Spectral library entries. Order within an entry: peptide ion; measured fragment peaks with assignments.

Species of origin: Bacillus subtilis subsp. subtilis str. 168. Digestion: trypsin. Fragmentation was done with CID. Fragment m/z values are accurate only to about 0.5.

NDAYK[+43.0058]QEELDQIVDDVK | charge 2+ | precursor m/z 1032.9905
(301.06,4) = b3
(361.25,3) = y3
(476.28,8) = y4
(574.48,4)
(575.36,12) = y5
(576.31,3) = y5 isotope
(688.49,13) = y6
(689.51,3) = y6 isotope
(763.45,4) = b6
(799.61,4)
(801.51,3) = y13++
(816.58,7) = y7
(817.57,4) = y7 isotope
(849.43,6)
(883.26,9) = y14++
(931.50,25) = y8
(932.49,6) = y8 isotope
(963.95,3)
(981.19,4)
(990.49,5)
(1002.94,10)
(1003.63,10)
(1004.41,4)
(1011.89,100)
(1013.04,6)
(1015.86,6)
(1016.56,8)
(1019.37,4)
(1022.44,3)
(1044.60,7) = y9
(1045.64,5) = y9 isotope
(1117.60,5) = b9-NH3
(1130.80,3)
(1173.62,15) = y10
(1174.72,9) = y10 isotope
(1194.63,4)
(1203.46,3)
(1232.04,3)
(1249.62,3) = b10
(1284.67,3) = y11-H2O
(1302.72,16) = y11
(1303.75,11) = y11 isotope
(1360.80,3)
(1377.65,7) = b11
(1389.40,3)
(1412.86,3) = y12-H2O
(1413.73,6) = y12-NH3
(1414.73,5) = y12-NH3 isotope
(1430.83,16) = y12
(1431.83,10) = y12 isotope
(1473.85,7) = b12-NH3
(1474.68,4) = b12-NH3 isotope
(1490.78,9) = b12
(1491.73,5) = b12 isotope
(1556.06,3)
(1584.81,3) = y13-NH3
(1585.83,4) = y13-NH3 isotope
(1589.75,5) = b13
(1590.81,6) = b13 isotope
(1601.87,5) = y13
(1603.00,6)
(1704.79,4) = b14
(1776.84,5)
(1903.01,4)
Confidence: 90%